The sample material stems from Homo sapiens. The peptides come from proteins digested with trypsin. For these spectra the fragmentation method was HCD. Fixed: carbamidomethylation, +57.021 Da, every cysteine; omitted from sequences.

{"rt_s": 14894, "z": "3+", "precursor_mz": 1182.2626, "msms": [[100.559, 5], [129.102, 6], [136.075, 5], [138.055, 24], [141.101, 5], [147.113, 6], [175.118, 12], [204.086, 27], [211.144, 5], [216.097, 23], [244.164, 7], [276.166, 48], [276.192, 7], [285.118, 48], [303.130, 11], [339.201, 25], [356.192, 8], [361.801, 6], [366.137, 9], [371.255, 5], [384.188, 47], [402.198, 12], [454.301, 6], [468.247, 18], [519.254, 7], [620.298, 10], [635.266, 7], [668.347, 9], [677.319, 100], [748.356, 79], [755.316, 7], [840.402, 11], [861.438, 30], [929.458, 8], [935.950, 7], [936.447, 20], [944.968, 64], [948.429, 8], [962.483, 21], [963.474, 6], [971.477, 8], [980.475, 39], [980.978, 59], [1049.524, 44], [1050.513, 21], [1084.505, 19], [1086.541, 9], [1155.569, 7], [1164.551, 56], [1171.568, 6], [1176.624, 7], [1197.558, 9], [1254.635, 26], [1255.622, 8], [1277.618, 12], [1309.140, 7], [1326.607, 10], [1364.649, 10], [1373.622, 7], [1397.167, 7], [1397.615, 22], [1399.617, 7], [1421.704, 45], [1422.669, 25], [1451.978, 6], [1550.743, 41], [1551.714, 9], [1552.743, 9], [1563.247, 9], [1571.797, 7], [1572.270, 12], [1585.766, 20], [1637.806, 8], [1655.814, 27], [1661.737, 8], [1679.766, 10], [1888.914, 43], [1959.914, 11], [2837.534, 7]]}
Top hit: SQSVPASTGLGWGSGLVAPLQEGSIDSTLAGTQDTR via the M+1 peak - highly likely
Modified residues: none
Elemental formula: C150H243N43O56
Theoretical neutral mass: 3542.7489 Da
Matched intensity: 69%
Backbone bonds with an ion: 21 of 35
Protein: Neurobeachin-like protein 2 (NBEAL2, Q6ZNJ1)
Neutral mass: 3543.766 Da (M+1 peak)
Order not fixed by the main ion series: S1-Q2, P5-W12, G13-G15, L16-V17, P19-Q21, Q33-D34
Peak identities:
y1	175.12
PL internal	211.14
b2	216.10
y2	276.17
b3-H2O	285.12
b3	303.13
PLQ internal	339.20
b4-H2O	384.19
b4	402.20
PLQE internal	468.25
y4	519.25
y5	620.30
y6	677.32
y7	748.36
y8	861.44
y18-H2O 2+	935.95
y18-NH3 2+	936.45
y18 2+	944.97
y9	962.48
y19-H2O 2+	971.48
y19 2+	980.48
y19 2+ 13C	980.98
y10	1049.52
y21 2+	1086.54
y11	1164.55
b12	1171.57
y12	1277.62
y13	1364.65
y14	1421.70
y15	1550.74
y32-NH3 2+	1563.25
y32 2+	1571.80
b18-H2O	1637.81
b18	1655.81
y16-NH3	1661.74
y18	1888.91